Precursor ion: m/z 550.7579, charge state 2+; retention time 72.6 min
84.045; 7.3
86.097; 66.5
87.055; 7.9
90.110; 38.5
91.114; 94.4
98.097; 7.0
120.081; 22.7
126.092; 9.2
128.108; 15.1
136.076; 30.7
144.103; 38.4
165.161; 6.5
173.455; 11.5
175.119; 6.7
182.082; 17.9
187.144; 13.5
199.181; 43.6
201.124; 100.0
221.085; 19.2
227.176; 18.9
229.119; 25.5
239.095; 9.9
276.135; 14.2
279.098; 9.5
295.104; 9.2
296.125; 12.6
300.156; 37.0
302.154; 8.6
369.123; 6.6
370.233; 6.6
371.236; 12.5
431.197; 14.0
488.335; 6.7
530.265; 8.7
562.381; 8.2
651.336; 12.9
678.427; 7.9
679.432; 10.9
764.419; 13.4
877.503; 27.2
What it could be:
  DIAMVFQNY, probability 99%
Modified residues: none
Elemental formula: C50H73N11O15S
Matched intensity: 46%
Precursor neutral mass: 1099.501 Da
Specificity: one end was not made by the enzyme
Order taken from the database: D1-I2, F6-Q7
Peak labels:
* 84.045 = immonium Q-NH3
* 86.097 = immonium L/I
* 87.055 = immonium N
* 120.081 = immonium F
* 136.076 = immonium Y
* 182.082 = y_1
* 201.124 = a_2
* 229.119 = b_2
* 276.135 = int(FQ)
* 279.098 = y_2-NH3
* 296.125 = y_2
* 300.156 = b_3
* 302.154 = int(AMV)
* 431.197 = b_4
* 530.265 = b_5

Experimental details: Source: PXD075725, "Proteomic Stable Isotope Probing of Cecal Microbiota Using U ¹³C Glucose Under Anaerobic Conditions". Proteomic stable isotope probing was used to identify active members of mouse cecal microbiota that assimilate carbon from glucose. Cecal microbiota were incubated anaerobically in deoxygenated M9 medium with 100% U-13C glucose, and proteins were analysed by metaproteomics to measure 13C incorporation. Proteins extracted from anaerobic cultures, FASP trypsin digestion (30 kDa filters), desalted; 1 µg peptides on XSelect CSH C18 nanoLC, 90 min gradient, Orbitrap Fusion DDA, HCD MS2 at 30,000 resolution, 5 m/z isolation window. Digestion: trypsin. Instrument: Orbitrap Fusion Lumos (fragmentation by HCD).